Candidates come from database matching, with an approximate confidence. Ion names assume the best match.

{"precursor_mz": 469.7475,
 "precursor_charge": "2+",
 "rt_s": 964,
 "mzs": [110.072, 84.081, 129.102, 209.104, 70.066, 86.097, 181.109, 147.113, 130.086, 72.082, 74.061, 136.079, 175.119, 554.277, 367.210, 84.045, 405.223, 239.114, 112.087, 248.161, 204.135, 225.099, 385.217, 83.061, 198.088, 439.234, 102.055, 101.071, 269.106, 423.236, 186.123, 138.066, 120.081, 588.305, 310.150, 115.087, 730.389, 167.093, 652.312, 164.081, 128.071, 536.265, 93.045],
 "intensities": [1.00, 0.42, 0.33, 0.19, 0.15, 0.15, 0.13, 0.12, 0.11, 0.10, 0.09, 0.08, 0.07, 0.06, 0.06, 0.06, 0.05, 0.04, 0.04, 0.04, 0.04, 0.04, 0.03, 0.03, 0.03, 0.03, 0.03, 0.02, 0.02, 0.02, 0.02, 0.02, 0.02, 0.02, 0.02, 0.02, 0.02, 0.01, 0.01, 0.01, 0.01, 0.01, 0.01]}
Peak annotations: y1 +K at 147.113 | y2 +T at 248.161 | y3 +H at 385.217 | y6 +TIM at 730.389 | b2 +HA at 209.104 | b3 +T at 310.150 | b4 +I at 423.236 | b5 +M at 554.277 | y1-H2O at 129.102 | y1-NH3 at 130.086 | y3-H2O at 367.210 | b4-H2O at 405.223 | b5-H2O at 536.265 | a2 at 181.109 | internal-HT at 239.114 | internal-MH at 269.106 | imm T at 74.061 | imm K-NH3 at 84.081 | imm L/I at 86.097 | imm H at 110.072
Shortlist:
  HATIMHTK, 0.99
Modified residues: none; Error: +0.1 ppm; Bond coverage: 6 of 7

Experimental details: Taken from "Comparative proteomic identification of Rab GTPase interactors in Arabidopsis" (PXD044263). Origin (species): Arabidopsis thaliana. The sample: strain: Col-0; material: roots; treatment: naphthyl acetic acid; dose: 5 µM; time: 3 days after treatment (17 days growth); medium: 0.3x Murashige and Skoog, 1% sucrose, liquid; extract: anti-GFP co-immunoprecipitation of crosslinked microsomes. Digested with trypsin. Spectra were acquired on Q Exactive.